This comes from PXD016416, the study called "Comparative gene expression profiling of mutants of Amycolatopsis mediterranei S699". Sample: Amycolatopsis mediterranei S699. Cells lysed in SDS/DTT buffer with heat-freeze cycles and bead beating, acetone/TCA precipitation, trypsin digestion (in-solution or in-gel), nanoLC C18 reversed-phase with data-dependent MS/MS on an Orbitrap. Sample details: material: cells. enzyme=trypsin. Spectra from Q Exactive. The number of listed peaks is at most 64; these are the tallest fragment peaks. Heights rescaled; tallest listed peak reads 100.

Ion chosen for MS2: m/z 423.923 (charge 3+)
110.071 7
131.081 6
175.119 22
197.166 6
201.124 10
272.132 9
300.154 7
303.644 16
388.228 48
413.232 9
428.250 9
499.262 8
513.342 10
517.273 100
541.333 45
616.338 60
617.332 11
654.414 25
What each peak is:
175.119 y1 +R
388.228 y3 +VN
517.273 y4 +E
616.338 y5 +V
428.250 b4
541.333 b5 +L
654.414 b6 +L
272.132 y2-NH3
499.262 y4-H2O
513.342 a5
300.154 internal LAD
First choice: KLADLLVEVNR 99%
PTMs: none; Formula: C56H100N16O17; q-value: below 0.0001; Order not shown by the fragments: K1-D4, V9-N10